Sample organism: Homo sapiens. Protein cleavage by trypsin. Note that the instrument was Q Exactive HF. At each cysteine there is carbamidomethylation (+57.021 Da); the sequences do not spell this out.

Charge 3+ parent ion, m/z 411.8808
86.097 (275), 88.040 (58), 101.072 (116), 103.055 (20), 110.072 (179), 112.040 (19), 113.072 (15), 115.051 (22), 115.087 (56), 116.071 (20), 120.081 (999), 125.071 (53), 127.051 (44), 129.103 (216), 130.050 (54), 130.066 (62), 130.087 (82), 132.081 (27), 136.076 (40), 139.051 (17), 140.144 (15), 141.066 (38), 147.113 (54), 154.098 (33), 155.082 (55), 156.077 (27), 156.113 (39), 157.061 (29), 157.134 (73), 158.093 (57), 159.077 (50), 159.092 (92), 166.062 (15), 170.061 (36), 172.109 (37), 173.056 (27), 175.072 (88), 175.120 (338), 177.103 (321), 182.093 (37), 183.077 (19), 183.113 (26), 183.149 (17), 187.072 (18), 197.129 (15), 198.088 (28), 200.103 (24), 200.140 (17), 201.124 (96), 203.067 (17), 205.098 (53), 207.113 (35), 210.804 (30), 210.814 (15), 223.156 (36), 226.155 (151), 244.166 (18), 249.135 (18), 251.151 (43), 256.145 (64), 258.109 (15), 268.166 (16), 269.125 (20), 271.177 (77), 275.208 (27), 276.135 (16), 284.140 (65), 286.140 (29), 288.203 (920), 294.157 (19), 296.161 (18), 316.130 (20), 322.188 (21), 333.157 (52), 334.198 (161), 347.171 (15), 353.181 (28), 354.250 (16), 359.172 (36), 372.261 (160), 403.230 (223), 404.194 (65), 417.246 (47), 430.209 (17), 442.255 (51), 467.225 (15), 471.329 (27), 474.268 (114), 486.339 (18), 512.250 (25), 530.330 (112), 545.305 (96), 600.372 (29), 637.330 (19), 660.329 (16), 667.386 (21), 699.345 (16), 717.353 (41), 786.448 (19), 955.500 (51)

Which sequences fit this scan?
- GFQALGDAADIR	0.99

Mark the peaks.
86.097 [immonium L/I], 88.040 [immonium D], 101.072 [immonium Q], 120.081 [immonium F], 158.093 [y1-NH3], 159.077 [internal-DA-CO], 172.109 [internal-QA-CO], 173.056 [internal-GD], 175.120 [y1], 177.103 [a2], 187.072 [internal-DA], 200.103 [internal-QA], 205.098 [b2], 258.109 [internal-DAA], 271.177 [y2-NH3], 276.135 [internal-FQ], 286.140 [internal-LGD], 288.203 [y2], 316.130 [b3-NH3], 333.157 [b3], 347.171 [internal-FQA], 403.230 [y3], 404.194 [b4], 474.268 [y4], 545.305 [y5], 660.329 [y6], 699.345 [y7-H2O], 717.353 [y7]

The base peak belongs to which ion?
The peak at m/z 120.081 is assigned to immonium F, which represents the immonium ion of phenylalanine.

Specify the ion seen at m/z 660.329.
The ion y6 gives the peak at m/z 660.329; it corresponds to the last 6 residues (DAADIR), charge 1+.

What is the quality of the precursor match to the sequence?
The theoretical value, m/z 411.8789, yields a relative error of +4.5 ppm.

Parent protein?
Metalloproteinase inhibitor 1 (TIMP1, P01033), residues 71 to 82.